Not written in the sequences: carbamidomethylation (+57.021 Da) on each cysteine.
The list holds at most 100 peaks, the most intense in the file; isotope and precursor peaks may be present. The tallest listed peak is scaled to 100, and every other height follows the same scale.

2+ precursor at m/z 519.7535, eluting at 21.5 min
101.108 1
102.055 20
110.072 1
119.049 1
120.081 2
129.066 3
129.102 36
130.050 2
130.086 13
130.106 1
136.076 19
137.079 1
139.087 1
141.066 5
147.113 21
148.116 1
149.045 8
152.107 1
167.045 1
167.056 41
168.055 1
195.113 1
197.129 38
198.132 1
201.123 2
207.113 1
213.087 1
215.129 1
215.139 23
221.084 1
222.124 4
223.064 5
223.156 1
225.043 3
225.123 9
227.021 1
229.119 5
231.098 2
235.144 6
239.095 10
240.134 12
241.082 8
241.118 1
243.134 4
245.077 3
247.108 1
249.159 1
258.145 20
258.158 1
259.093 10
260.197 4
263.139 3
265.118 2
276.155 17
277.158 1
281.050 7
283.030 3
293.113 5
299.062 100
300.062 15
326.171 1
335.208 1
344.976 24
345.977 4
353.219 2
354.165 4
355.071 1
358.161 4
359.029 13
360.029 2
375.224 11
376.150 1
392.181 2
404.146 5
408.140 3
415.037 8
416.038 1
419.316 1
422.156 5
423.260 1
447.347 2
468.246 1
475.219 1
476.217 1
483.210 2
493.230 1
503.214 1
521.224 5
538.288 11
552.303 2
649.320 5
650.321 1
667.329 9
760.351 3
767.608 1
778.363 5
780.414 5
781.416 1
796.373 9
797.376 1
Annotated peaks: y(1) +K (147.113); y(2) +E (276.155); y(3) +V (375.224); y(4) +Y (538.288); y(5) +E (667.329); y(6) +E (796.373); b(2) +EL (243.134); y(1)-H2O (129.102); y(1)-NH3 (130.086); y(2)-H2O (258.145); y(5)-H2O (649.320); y(6)-H2O (778.363); b(2)-H2O (225.123); b(3)-H2O (354.165); b(4)-H2O (483.210); a(1) (102.055); a(2) (215.139); EYV internal (392.181); EEY-H2O internal (404.146); EEY internal (422.156); EEYV internal (521.224); Imm-K (101.108); Imm-Y (136.076); y(1)-H2O 13C (130.106); Imm-Y 13C (137.079); y(1) 13C (148.116); y(2) 13C (277.158); y(5)-H2O 13C (650.321); y(6) 13C (797.376)
Likeliest peptide: ELEEYVEK [99%]
PTMs: none; Elemental formula: C46H71N9O18; Monoisotopic mass: 1037.4917 Da; Explained intensity: 39%; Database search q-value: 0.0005; Protein match: Cleavage and polyadenylation specificity factor subunit 2 (Cpsf2, O35218); Position in protein: 391-398; Species: Mus musculus; Measured neutral mass: 1037.492 Da; Order taken from the database: E1-L2

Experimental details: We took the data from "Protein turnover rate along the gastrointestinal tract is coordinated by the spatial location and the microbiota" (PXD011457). The material is from Mus musculus. The proteins were cleaved with trypsin. Acquired with HCD fragmentation.